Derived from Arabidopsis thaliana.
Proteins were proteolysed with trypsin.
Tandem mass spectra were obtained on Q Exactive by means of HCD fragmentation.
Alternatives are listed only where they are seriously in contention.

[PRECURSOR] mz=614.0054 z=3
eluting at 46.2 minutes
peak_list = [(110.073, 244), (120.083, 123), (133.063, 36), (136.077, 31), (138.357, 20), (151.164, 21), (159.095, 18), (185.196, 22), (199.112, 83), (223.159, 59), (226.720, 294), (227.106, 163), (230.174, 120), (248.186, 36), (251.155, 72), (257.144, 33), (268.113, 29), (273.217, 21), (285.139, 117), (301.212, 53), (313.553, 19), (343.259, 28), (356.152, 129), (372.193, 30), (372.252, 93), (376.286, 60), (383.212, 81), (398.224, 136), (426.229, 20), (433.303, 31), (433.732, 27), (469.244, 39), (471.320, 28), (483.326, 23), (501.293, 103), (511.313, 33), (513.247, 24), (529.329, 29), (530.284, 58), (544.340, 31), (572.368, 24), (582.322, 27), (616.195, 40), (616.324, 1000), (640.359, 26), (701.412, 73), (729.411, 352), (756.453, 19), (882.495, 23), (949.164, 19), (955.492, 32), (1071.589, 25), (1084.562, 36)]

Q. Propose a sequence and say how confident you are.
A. {"(tmt)-AAEDLPEELIFHIN": "99%"}

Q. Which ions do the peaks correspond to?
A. H immonium (110.073); F immonium (120.083); y1 (133.063); internal PE-CO (199.112); internal HI-CO (223.159); internal PE (227.106); whole tag (230.174); internal HI (251.155); internal FH-CO (257.144); a1 (273.217); internal FH (285.139); b1 (301.212); internal PEE (356.152); b2 (372.252); y3 (383.212); internal IFH (398.224); internal LPEE (469.244); b3 (501.293); internal LIFH (511.313); y4-NH3 (513.247); y4 (530.284); internal PEELI (582.322); b4 (616.324); a5 (701.412); b5 (729.411); y6 (756.453); b8 (1084.562)

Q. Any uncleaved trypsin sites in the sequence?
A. No site was missed.